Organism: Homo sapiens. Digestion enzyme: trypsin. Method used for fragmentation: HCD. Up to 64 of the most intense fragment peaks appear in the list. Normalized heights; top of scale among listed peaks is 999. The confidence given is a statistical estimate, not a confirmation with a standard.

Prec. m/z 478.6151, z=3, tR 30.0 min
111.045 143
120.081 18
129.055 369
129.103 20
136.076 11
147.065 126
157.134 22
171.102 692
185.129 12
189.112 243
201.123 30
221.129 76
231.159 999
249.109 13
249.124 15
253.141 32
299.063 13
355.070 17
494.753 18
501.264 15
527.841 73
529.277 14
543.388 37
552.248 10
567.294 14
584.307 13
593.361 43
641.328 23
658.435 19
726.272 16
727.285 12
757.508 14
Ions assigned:
ion	m/z
imm(F)	120.081
a2	221.129
b2	249.124
y9++	527.841
y10++	593.361
y5	658.435
y6	757.508
Peptide: TFMPSLVVKKQR (90%)
Modifications: none; Theoretical neutral mass: 1432.8224 Da; Precursor error: +0.7 ppm; Matched intensity: 8%; Measured neutral mass: 1432.823 Da; Stretches of unproven order: T1-F2, P4-L6, V8-R12